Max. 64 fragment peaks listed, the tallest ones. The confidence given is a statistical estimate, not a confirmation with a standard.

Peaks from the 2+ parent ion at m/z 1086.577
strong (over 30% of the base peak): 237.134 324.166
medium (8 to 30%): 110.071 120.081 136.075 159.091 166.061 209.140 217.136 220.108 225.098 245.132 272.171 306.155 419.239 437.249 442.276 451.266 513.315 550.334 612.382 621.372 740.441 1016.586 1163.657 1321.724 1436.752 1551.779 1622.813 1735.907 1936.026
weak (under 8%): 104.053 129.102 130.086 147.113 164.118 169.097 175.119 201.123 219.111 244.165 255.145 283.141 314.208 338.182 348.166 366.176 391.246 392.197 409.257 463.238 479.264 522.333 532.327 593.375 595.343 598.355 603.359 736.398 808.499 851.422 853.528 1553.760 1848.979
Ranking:
* VHSLLADDGTFYLQVAGLPR: high
Elemental formula: C99H154N26O29 | Theoretical neutral mass: 2171.1375 Da | Share of listed intensity explained: 75% | Bonds covered: 16 of 19 | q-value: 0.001 | Protein: sphingolipid C(9)-methyltransferase (PCOR1329_LOCUS10257, A0ABN9QDN5) | Measured neutral mass: 2171.139 Da
Peaks accounted for: 110.071 -> immonium H; 120.081 -> immonium F; 136.075 -> immonium Y; 175.119 -> y1; 201.123 -> int(SL); 209.140 -> a2; 225.098 -> int(HS); 237.134 -> b2; 255.145 -> y2-NH3; 272.171 -> y2; 306.155 -> b3-H2O; 314.208 -> int(SLL); 324.166 -> b3; 338.182 -> int(HSL); 409.257 -> a4; 419.239 -> b4-H2O; 437.249 -> b4; 442.276 -> y4; 451.266 -> int(HSLL); 513.315 -> y5; 532.327 -> b5-H2O; 550.334 -> b5; 593.375 -> a6; 603.359 -> b6-H2O; 612.382 -> y6; 621.372 -> b6; 736.398 -> b7; 740.441 -> y7; 851.422 -> b8; 853.528 -> y8; 1016.586 -> y9; 1163.657 -> y10; 1321.724 -> y12; 1436.752 -> y13; 1551.779 -> y14; 1622.813 -> y15; 1735.907 -> y16; 1848.979 -> y17; 1936.026 -> y18

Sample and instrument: Source species: Prorocentrum donghaiense. Experimental condition: material: cells (field phytoplankton); setting: coastal sea, dinoflagellate bloom area; extract: tryptic peptides, high-pH reversed-phase fraction. Proteins were proteolysed with trypsin. Peptides were fragmented with HCD and the spectra were recorded on Q Exactive HF.